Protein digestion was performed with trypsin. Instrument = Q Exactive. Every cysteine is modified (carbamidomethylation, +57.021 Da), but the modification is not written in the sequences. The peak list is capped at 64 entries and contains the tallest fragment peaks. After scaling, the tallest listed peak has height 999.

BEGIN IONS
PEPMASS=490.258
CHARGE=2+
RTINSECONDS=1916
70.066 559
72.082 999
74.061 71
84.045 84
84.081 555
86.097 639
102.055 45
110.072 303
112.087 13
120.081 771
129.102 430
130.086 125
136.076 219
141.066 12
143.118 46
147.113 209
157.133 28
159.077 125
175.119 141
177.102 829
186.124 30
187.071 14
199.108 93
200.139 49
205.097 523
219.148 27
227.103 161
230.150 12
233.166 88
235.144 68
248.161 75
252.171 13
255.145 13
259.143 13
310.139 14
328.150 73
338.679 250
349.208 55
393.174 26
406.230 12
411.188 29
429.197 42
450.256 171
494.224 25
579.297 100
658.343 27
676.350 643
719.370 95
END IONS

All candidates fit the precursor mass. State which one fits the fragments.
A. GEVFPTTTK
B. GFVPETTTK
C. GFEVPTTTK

Choose B, GFVPETTTK.

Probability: 99%
Interpreted peaks:
70.066,imm P
72.082,imm V
74.061,imm T
84.045,imm E-H2O
84.081,imm K-NH3
102.055,imm E
120.081,imm F
129.102,y1-H2O
130.086,y1-NH3
147.113,y1
177.102,a2
199.108,int. PE-CO
205.097,b2
227.103,int. PE
230.150,y2-H2O
248.161,y2
310.139,int. PET-H2O
328.150,int. PET
338.679,y6^2
349.208,y3
429.197,int. PETT
450.256,y4
579.297,y5
658.343,y6-H2O
676.350,y6